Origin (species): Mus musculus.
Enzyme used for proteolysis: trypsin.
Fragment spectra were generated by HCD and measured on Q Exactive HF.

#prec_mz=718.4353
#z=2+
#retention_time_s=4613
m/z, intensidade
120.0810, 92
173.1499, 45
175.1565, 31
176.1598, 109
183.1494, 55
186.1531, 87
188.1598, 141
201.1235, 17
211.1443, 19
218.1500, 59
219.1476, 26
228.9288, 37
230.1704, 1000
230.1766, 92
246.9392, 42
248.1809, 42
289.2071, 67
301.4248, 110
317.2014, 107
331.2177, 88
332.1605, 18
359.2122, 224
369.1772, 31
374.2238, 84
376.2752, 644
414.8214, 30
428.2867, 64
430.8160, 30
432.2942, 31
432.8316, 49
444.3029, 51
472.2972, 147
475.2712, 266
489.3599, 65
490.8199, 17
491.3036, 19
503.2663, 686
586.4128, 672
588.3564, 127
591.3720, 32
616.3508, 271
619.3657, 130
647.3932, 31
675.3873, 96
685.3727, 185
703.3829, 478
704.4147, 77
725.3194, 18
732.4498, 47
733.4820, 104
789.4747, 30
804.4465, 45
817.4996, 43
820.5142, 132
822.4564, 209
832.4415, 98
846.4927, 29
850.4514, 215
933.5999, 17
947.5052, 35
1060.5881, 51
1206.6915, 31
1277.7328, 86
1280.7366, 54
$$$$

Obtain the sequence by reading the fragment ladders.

With a charge of 2+, the precursor at m/z 718.4353 amounts to 1434.856 Da as a neutral molecule.

In the y series, reading runs from the C-terminus and begins at water plus a proton (19.018):
y1 376.2752: +357.2574 = K(+229.16)
y2 489.3599: +113.0847 = L/I
y3 586.4128: +97.0529 = P
y4 733.4820: +147.0692 = F
y5 820.5142: +87.0322 = S
y6 933.5999: +113.0857 = L/I
Interval from the last y ion to the full peptide (MH+): 502.26 = tentatively C(+57.02) + L/I, or S + W, after taking off the terminal +229.16, order unknown

b ladder, starting at 1.007 for a proton, read from the N-terminus:
b1 317.2014: +316.1941 = S with the terminal +229.16
b2 374.2238: +57.0224 = G
b3 503.2663: +129.0425 = E
b4 616.3508: +113.0845 = L/I
b5 703.3829: +87.0321 = S
b6 850.4514: +147.0685 = F
b7 947.5052: +97.0538 = P
b8 1060.5881: +113.0829 = L/I
From: last b ion; to: whole peptide (MH+ - H2O); difference: 357.26 = K(+229.16)

[TMT6plex]-SGEISFPIK[TMT6plex] is the matched peptide, and its calculated mass is 1434.849 Da. The ladders do not distinguish L from I.

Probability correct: 0.99
Matched peaks:
120.08: imm F
183.15: internal PI-CO
201.12: internal IS
211.14: internal PI
230.17: intact tag
289.21: a(1)
317.20: b(1)
332.16: internal SFP
374.22: b(2)
376.28: y(1)
475.27: a(3)
489.36: y(2)
503.27: b(3)
586.41: y(3)
588.36: a(4)
616.35: b(4)
675.39: a(5)
685.37: b(5)-H2O
703.38: b(5)
733.48: y(4)
820.51: y(5)
822.46: a(6)
832.44: b(6)-H2O
850.45: b(6)
933.60: y(6)
947.51: b(7)
1060.59: b(8)